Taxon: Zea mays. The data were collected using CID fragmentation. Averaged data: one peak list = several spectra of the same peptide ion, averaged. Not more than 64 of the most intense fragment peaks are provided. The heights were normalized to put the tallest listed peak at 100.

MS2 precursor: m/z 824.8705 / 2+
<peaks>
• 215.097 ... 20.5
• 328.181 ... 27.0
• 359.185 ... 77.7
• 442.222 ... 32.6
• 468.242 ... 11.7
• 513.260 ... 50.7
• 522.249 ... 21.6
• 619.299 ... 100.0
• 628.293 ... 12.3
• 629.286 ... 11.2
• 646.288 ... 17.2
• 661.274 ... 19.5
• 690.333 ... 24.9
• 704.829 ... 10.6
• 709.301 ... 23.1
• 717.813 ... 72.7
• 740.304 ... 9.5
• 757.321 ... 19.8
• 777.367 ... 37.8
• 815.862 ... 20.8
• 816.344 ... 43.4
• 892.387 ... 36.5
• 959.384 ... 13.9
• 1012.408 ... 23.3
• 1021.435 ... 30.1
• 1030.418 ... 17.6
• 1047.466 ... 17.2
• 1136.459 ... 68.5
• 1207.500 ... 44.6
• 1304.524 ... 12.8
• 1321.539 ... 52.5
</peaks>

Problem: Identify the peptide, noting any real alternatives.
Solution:
1. DVINADEDSAPYPDK 0.99

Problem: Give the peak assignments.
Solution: 619.299: y5, 359.185: y3, 717.813: y13^2, 1136.459: y10, 1321.539: y12, 513.260: b5, 1207.500: y11, 816.344: p-17^2, 777.367: y7, 892.387: y8, 442.222: b4, 1021.435: y9, 328.181: b3, 690.333: y6, 1012.408: b10-18, 709.301: y13-17^2, 522.249: y4, 815.862: p-18^2, 215.097: b2, 757.321: b7, 661.274: y12^2, 1030.418: b10, 959.384: b9, 1304.524: y12-17, 628.293: b6, 740.304: b7-17

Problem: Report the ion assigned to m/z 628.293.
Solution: You are looking at b6 at m/z 628.293, which corresponds to the first 6 residues (DVINAD), charge 1+.

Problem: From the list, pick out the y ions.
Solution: y3, y4, y5, y6, y7, y8, y9, y10, y11, y12 and y13.

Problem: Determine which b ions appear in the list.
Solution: b2, b3, b4, b5, b6, b7, b9 and b10.

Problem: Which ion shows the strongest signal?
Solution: The ion y5 gives the peak at m/z 619.299; it corresponds to the last 5 residues (PYPDK), charge 1+.